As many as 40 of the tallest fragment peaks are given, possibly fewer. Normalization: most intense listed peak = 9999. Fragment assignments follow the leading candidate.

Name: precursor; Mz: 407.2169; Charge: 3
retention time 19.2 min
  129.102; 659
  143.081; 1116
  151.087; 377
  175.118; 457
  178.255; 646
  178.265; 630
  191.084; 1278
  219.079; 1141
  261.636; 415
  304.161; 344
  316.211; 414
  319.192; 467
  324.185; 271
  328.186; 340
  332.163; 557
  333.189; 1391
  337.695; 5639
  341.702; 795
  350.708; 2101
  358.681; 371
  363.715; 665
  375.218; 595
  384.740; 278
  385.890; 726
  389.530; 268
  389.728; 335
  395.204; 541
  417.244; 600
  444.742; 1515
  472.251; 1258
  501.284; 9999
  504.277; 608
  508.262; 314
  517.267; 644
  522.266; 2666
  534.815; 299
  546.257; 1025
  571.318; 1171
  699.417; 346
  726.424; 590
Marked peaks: 175.118 y1 +R, 337.695 y5++, 395.204 y6++ +D, 444.742 y7++ +V, 501.284 y8++ +L, 219.079 b2 +SM, 332.163 b3 +L, 546.257 b5 +VD, 191.084 a2, 328.186 int. LVD
Interpretation: SMLVDPKHHR, confident
PTMs: none | Calculated mass: 1218.6292 Da | Precursor mass error: -0.2 ppm | Explained intensity: 51% | Cleavages seen: 5 of 9 | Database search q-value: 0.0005 | From protein: Vigilin (HDLBP, Q00341)

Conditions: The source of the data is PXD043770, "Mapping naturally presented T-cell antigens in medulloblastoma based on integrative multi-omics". Sampled organism(s): Homo sapiens. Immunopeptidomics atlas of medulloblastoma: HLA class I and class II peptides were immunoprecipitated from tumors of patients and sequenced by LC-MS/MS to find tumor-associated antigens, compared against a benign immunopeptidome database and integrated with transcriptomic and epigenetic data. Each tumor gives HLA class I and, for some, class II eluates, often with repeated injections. Protease digestion: not performed. Data were collected with CID fragmentation on Orbitrap Fusion Lumos.